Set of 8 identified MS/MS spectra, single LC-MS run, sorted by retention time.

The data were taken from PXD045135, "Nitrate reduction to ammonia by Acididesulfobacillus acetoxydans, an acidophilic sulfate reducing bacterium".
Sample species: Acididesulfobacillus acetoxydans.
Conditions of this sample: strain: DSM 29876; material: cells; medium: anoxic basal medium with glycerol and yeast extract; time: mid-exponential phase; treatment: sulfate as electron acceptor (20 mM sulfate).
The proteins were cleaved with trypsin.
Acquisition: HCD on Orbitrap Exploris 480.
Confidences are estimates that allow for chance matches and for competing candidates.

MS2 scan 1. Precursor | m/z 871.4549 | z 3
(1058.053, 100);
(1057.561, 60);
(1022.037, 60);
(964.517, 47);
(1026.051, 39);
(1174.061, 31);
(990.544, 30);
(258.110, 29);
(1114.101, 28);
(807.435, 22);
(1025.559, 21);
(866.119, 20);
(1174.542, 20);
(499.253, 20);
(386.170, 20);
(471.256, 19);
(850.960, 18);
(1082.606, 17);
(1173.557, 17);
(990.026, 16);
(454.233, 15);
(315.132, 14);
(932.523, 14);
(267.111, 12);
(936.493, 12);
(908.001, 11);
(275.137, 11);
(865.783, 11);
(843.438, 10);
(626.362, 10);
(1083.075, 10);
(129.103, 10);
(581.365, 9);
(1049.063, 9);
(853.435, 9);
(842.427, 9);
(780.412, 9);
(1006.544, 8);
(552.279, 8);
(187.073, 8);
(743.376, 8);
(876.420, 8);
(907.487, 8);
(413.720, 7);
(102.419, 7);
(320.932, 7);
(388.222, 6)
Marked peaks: 807.435 = y(15)++; 850.960 = y(16)++; 907.487 = y(17)++; 964.517 = y(19)++; 1022.037 = y(20)++; 1057.561 = y(21)++; 1114.101 = y(22)++; 258.110 = b(3); 386.170 = b(4); 499.253 = b(5); 129.103 = y(1)-H2O; 932.523 = y(19)-CH4SO++; 1025.559 = y(21)-CH4SO++; 1049.063 = y(21)-NH3++; 552.279 = b(6)-H2O; 471.256 = a(5); 865.783 = precursor-NH3+++; 315.132 = internal GEQ; 866.119 = precursor-NH3+++ iso1
ID: AGEQLADGGLSPM(ox)VGRDEKGPTAVLK, strong

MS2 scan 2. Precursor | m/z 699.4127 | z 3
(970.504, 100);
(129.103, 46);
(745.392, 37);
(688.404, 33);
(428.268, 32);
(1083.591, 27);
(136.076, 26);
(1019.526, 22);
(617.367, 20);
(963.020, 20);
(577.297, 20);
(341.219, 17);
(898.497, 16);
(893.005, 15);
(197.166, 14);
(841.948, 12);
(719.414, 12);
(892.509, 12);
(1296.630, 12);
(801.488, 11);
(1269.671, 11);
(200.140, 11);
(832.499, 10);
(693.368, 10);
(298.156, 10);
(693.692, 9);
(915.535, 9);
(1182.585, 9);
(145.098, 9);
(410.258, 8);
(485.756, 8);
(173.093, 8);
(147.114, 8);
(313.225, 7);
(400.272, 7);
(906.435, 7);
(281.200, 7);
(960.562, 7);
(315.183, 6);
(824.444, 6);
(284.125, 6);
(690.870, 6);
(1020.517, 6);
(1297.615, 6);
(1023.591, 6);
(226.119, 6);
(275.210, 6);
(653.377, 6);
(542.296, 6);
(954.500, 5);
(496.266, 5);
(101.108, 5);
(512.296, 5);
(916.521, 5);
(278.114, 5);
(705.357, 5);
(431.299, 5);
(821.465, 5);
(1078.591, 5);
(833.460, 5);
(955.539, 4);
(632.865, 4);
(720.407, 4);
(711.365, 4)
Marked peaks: 147.114 = y(1); 341.219 = y(3); 719.414 = y(6); 832.499 = y(7); 960.562 = y(8); 892.509 = y(15)++; 200.140 = b(2); 313.225 = b(3); 1023.591 = b(9); 512.296 = b(9)++; 632.865 = b(11)++; 129.103 = y(1)-H2O; 101.108 = immonium K; 136.076 = immonium Y; 893.005 = y(15)++ iso1
ID: AKLPKQDELLQISYKPPK, strong
Another precursor seems to contribute: KWLPQPAPFGEK, 2+, precursor 699.39. Ions: 315.183 = b(2); 428.268 = b(3); 653.377 = b(5); 745.392 = y(7); 970.504 = y(9); 1083.591 = y(10); 1269.671 = y(11)

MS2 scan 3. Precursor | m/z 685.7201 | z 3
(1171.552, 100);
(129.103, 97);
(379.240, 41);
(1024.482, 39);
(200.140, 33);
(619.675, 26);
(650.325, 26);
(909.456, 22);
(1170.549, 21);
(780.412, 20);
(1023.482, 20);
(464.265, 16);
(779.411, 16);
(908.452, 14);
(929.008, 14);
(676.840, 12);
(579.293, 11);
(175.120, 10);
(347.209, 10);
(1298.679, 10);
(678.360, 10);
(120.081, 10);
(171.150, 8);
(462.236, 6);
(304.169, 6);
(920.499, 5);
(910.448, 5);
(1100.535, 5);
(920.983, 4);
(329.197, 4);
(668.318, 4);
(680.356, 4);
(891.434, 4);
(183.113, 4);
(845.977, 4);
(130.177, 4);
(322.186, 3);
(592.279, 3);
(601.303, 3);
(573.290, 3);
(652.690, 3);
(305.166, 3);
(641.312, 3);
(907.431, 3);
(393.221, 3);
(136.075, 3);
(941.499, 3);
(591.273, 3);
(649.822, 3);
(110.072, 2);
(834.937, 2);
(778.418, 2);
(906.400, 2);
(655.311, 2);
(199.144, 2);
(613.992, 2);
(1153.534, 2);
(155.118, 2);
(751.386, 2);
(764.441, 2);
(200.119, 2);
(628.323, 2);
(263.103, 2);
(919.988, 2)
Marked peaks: 175.120 = y(1); 379.240 = y(6)++; 929.008 = y(15)++; 619.675 = y(15)+++; 199.144 = b(2); 1298.679 = b(11); 834.937 = b(14)++; 920.499 = y(15)-NH3++; 171.150 = a(2); 136.075 = immonium Y
ID: VVPLEPTRQYDVRDVIR, strong
Another precursor seems to contribute: AKFDETVDAAFR, 2+, precursor 685.34. Ions: 200.140 = b(2); 347.209 = b(3); 462.236 = b(4); 464.265 = y(4); 579.293 = y(5); 678.360 = y(6); 779.411 = y(7); 908.452 = y(8); 1023.482 = y(9); 1170.549 = y(10)

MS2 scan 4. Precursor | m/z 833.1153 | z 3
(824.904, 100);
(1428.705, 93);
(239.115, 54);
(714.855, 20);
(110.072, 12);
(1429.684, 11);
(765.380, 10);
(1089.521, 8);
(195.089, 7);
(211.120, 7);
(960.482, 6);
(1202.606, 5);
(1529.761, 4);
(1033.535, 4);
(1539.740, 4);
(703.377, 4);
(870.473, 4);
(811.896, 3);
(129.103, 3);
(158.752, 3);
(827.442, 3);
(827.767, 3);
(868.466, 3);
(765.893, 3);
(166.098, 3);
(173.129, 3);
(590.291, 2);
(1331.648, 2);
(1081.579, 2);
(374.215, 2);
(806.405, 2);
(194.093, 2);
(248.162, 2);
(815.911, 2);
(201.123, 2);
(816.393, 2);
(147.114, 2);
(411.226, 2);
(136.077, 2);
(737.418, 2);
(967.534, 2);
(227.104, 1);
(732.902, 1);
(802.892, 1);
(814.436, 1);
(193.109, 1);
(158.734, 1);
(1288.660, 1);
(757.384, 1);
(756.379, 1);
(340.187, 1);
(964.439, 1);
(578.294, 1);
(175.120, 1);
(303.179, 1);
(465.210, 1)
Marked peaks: 147.114 = y(1); 248.162 = y(2); 411.226 = y(3); 737.418 = y(7); 868.466 = y(8); 967.534 = y(9); 1081.579 = y(10); 732.902 = y(14)++; 814.436 = y(15)++; 201.123 = b(2); 870.473 = b(8); 1033.535 = b(9); 1288.660 = b(12); 129.103 = y(1)-H2O; 757.384 = b(14)-NH3++; 173.129 = a(2); 827.442 = precursor-NH3+++; 136.077 = immonium Y
ID: TVVIERGDYPGTKNVMGGVLYTK, strong
Another precursor seems to contribute: HTPEIEQELSEAAGR, 2+, precursor 833.91. Ions: 175.120 = y(1); 239.115 = b(2); 303.179 = y(3); 374.215 = y(4); 465.210 = b(4); 578.294 = b(5); 590.291 = y(6); 703.377 = y(7); 960.482 = y(9); 964.439 = b(8); 1089.521 = y(10); 1202.606 = y(11); 1331.648 = y(12); 1428.705 = y(13); 1529.761 = y(14)

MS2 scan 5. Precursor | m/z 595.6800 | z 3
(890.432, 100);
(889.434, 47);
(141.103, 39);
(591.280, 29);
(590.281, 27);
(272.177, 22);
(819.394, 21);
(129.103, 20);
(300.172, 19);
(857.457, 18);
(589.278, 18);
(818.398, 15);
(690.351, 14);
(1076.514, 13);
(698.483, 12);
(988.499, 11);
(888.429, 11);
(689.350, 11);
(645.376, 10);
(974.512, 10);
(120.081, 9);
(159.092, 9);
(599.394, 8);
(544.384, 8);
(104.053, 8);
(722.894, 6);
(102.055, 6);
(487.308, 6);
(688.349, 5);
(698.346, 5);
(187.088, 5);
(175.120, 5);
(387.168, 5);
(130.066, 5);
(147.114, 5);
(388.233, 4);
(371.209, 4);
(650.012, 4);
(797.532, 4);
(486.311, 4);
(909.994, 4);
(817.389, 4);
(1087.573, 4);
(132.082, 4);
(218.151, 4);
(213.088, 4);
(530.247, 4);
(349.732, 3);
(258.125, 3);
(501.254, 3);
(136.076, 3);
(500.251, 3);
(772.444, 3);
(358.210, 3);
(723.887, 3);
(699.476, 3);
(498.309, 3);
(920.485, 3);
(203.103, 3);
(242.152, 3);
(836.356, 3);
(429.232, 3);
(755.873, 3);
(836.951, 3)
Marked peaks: 147.114 = y(1); 358.210 = y(3); 486.311 = y(4); 599.394 = y(5); 349.732 = y(6)++; 797.532 = y(7); 498.309 = b(4); 645.376 = b(5); 857.457 = b(7); 429.232 = b(7)++; 988.499 = b(8); 1087.573 = b(9); 129.103 = y(1)-H2O; 102.055 = immonium E; 104.053 = immonium M; 120.081 = immonium F
ID: IREVFPDMVVLKNPK, strong
Another precursor seems to contribute: IWAEVPMGER, 2+, precursor 594.30. Ions: 175.120 = y(1); 300.172 = b(2); 371.209 = b(3); 500.251 = b(4); 589.278 = y(5); 688.349 = y(6); 817.389 = y(7); 888.429 = y(8)

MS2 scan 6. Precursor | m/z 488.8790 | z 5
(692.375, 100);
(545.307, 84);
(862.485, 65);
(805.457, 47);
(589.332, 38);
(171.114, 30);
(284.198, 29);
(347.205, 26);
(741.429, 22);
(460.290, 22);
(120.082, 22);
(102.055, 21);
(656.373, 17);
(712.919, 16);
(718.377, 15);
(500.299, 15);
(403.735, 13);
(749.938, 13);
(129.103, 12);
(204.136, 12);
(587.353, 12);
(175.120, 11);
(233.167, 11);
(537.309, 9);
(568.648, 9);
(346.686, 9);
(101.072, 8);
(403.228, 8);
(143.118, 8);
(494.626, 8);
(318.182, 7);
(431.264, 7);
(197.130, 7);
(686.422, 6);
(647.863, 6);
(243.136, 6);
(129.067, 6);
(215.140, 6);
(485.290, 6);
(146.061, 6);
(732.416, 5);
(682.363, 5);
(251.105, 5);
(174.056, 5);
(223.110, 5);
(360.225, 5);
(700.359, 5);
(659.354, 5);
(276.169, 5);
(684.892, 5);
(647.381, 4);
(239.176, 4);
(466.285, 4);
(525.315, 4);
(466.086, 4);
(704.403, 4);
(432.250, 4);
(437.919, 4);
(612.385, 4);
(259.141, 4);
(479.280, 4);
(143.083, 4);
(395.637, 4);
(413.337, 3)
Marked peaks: 175.120 = y(1); 276.169 = y(2); 347.205 = y(3); 460.290 = y(4); 589.332 = y(5); 718.377 = y(6); 656.373 = b(12)++; 437.919 = b(12)+++; 712.919 = b(13)++; 741.429 = b(14)++; 494.626 = b(14)+++; 805.457 = b(15)++; 537.309 = b(15)+++; 259.141 = y(2)-NH3; 700.359 = y(6)-H2O; 692.375 = y(13)-H2O++; 647.863 = b(12)-NH3++; 704.403 = b(13)-NH3++; 143.118 = internal LG-CO; 171.114 = internal LG; 197.130 = internal LT-H2O; 215.140 = internal LT; 243.136 = internal LE; 101.072 = immonium Q; 102.055 = immonium E
ID: KRLDSLTKPQGSLGQLEEIATR, strong

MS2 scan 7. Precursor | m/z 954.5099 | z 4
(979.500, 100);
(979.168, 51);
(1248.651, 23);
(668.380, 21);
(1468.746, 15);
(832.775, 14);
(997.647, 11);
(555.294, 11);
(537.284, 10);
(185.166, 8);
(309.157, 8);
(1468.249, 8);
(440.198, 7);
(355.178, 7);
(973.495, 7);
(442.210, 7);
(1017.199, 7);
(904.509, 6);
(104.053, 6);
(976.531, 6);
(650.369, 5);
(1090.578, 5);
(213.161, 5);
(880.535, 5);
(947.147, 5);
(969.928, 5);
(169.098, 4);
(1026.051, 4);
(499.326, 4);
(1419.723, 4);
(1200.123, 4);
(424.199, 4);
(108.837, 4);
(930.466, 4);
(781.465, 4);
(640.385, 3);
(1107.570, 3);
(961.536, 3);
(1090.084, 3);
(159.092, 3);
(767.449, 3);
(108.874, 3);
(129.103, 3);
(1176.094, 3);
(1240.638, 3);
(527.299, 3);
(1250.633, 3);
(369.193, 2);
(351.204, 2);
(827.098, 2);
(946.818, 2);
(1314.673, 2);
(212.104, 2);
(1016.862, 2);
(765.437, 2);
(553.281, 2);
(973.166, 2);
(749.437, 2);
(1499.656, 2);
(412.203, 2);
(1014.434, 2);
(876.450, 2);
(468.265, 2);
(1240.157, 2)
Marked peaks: 997.647 = y(9); 499.326 = y(9)++; 904.509 = y(16)++; 961.536 = y(17)++; 1026.051 = y(18)++; 1090.084 = y(19)++; 1200.123 = y(21)++; 1248.651 = y(22)++; 832.775 = y(22)+++; 876.450 = y(23)+++; 1419.723 = y(25)++; 946.818 = y(25)+++; 1468.249 = y(26)++; 979.168 = y(26)+++; 1016.862 = y(27)+++; 213.161 = b(2); 767.449 = b(7); 880.535 = b(8); 129.103 = y(1)-H2O; 749.437 = b(7)-H2O; 185.166 = a(2); 309.157 = internal PPN; 355.178 = internal PAW; 440.198 = internal PPNM; 442.210 = internal PAWS; 555.294 = internal PAWSI; 668.380 = internal PAWSIL; 104.053 = immonium M; 159.092 = immonium W; 947.147 = y(25)+++ iso1; 979.500 = y(26)+++ iso1; 1017.199 = y(27)+++ iso1; 1090.578 = y(19)++ iso1; 1468.746 = y(26)++ iso1
ID: IVPAWSILPPNMPGYQENPSGYKYDPAKAKELLK, strong

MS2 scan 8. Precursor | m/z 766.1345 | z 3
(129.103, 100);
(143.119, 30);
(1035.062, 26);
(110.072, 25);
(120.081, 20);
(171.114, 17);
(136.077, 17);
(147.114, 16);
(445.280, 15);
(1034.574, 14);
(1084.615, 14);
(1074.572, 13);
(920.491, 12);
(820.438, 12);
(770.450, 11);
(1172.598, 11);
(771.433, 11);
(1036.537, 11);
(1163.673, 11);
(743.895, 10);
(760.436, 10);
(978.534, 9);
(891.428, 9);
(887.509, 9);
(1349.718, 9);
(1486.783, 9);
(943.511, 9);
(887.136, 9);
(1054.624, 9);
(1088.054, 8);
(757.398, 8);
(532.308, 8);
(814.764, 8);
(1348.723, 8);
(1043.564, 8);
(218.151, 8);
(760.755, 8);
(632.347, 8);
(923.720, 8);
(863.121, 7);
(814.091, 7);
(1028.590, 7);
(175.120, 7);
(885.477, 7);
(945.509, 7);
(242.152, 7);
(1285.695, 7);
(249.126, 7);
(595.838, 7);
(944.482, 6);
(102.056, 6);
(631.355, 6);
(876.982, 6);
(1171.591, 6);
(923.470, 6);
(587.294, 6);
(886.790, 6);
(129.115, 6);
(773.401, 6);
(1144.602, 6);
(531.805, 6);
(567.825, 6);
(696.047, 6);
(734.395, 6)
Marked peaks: 147.114 = y(1); 218.151 = y(2); 445.280 = y(4); 770.450 = y(7); 1054.624 = y(10); 129.103 = y(1)-H2O; 102.056 = immonium E; 120.081 = immonium F
ID: KIQTDFLVLALGVKPEVNLAK, strong